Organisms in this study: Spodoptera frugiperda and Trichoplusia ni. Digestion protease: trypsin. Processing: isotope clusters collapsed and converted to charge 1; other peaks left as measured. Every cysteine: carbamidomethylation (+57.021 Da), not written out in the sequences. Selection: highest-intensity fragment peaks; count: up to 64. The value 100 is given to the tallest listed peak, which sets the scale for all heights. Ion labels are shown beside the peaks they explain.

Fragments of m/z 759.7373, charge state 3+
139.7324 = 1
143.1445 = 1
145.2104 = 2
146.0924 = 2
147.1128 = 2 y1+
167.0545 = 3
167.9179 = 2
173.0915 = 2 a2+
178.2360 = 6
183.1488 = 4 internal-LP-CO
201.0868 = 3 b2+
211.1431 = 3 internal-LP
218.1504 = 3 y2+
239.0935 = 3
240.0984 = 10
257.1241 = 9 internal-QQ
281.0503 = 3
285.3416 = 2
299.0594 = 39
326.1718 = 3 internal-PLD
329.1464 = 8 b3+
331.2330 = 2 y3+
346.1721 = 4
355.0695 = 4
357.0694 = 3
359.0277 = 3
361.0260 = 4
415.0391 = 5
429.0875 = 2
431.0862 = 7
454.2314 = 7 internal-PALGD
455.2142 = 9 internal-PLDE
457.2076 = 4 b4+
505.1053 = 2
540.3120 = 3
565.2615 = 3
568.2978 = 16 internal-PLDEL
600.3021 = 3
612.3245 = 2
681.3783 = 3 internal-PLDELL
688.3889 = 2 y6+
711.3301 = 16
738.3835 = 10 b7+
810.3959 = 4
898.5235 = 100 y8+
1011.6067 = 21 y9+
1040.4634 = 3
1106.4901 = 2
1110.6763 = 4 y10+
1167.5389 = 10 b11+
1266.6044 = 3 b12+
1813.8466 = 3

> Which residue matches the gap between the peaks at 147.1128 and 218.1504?
Measured gap 71.0376 versus residue mass 71.0371: a match to alanine (A).

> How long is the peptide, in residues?
21 amino acid residues.

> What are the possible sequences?
AEQQPALGDEQVLPLDELLAK
ID confidence: high, 99%

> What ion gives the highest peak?
m/z 898.5235 represents y8+, namely the last 8 residues (PLDELLAK), charge 1+.

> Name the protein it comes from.
Amyloid protein-binding protein 2 (LOC113501988, A0A7E5WEL4, Trichoplusia ni), residues 617 to 637.

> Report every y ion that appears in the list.
y1, y2, y3, y6, y8, y9 and y10.